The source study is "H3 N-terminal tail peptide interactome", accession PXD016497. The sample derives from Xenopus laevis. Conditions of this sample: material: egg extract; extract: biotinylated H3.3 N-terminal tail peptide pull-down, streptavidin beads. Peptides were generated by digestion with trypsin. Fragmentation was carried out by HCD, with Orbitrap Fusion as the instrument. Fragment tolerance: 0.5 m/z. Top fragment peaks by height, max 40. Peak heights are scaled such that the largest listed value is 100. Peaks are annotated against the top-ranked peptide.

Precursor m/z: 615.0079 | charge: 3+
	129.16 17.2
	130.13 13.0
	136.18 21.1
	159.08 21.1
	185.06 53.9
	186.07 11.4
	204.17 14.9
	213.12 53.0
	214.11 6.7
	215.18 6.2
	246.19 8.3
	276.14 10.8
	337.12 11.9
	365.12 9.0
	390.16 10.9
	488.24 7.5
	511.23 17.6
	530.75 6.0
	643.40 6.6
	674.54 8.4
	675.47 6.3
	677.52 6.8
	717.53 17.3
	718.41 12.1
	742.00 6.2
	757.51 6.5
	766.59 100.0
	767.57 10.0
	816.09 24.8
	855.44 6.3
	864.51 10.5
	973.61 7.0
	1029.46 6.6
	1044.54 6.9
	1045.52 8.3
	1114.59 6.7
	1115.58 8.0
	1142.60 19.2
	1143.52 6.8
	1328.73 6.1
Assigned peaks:
ion	m/z
y_2	204.17
y_3	390.16
y_6	677.52
y_9 2+	488.24
y_12 2+	674.54
y_14 2+	766.59
y_14 3+	511.23
y_15 2+	816.09
b_2	213.12
y_1-H2O	129.16
y_10-NH3	1114.59
y_14-H2O 2+	757.51
a_2	185.06
imm. W	159.08
ID: VLVPSTDRNALSSLWGK
Estimated confidence: 0.99
Not ruled out: none
Formula: C82H135N23O25
Bonds covered: 7 of 16
Precursor neutral mass: 1842.002 Da
Residues whose order the peaks leave open: V1-L2, P4-S5, T6-R8, N9-L11, S12-L14, G16-K17